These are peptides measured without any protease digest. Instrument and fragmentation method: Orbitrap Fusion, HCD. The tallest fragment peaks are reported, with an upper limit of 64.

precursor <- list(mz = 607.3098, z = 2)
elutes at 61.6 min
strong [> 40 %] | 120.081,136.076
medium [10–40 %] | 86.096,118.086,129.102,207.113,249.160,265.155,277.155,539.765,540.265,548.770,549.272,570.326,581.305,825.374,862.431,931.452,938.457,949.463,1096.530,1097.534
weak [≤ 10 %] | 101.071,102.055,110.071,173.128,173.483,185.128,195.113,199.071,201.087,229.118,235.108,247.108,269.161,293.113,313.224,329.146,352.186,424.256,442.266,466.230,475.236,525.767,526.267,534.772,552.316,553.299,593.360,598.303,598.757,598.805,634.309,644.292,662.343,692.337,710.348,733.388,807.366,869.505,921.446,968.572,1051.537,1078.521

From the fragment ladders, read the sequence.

For the precursor at m/z 607.3098 in charge state 2+, the neutral mass is 1212.605 Da.

The y-ion series, read from the C-terminus, with a start of 19.018 (water plus a proton):
y1 118.086: +99.068 = V
y2 265.155: +147.069 = F
y3 352.186: +87.031 = S
y5 644.292: +292.106 = a mass that would fit E + Y
Gap from the last y ion to MH+: 569.32 = an open gap

Starting from a proton (1.007), the b series reads from the N-terminus:
b? 313.224: +312.217 = tentatively R + R
b? 442.266: +129.042 = E
b? 570.326: +128.060 = Q
b? 733.388: +163.062 = Y
b? 862.431: +129.043 = E
b? 949.463: +87.032 = S
b? 1096.530: +147.067 = F
MH+ minus water minus the last b ion: 99.07 = V

Sequence with mass gaps: [312.217 Da]EQYESFV.

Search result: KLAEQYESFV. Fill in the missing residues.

KLA accounts for the 312.217 gap (calc. 312.216).
Peptide mass: 1212.603 Da (calculated).

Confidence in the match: firm
Annotated peaks: immonium L/I at 86.10, immonium Q at 101.07, immonium E at 102.06, y_1 at 118.09, immonium F at 120.08, immonium Y at 136.08, internal LA at 185.13, internal AE at 201.09, internal SF-CO at 207.11, internal SF at 235.11, y_2 at 265.16, b_5-NH3(2+) at 277.16, internal YE at 293.11, b_3 at 313.22, internal AEQ at 329.15, y_3 at 352.19, b_4-H2O at 424.26, b_4 at 442.27, b_8-H2O(2+) at 466.23, b_8(2+) at 475.24, b_9-H2O(2+) at 539.77, b_9-H2O(2+)+i at 540.27, b_9(2+) at 548.77, b_9(2+)+i at 549.27, b_5-H2O at 552.32, b_5-NH3 at 553.30, b_5 at 570.33, p-H2O(2+) at 598.30, p-H2O(2+)+i at 598.81, y_5 at 644.29, b_6 at 733.39, b_7 at 862.43, b_8-H2O at 931.45, b_8 at 949.46, b_9-H2O at 1078.52, b_9 at 1096.53, b_9+i at 1097.53
Probably co-isolated: YILDEPTNHL (2+), giving y_2 at 269.16, y_5 at 581.31, b_5 at 634.31, y_6 at 710.35, y_7 at 825.37, y_8 at 938.46, y_9 at 1051.54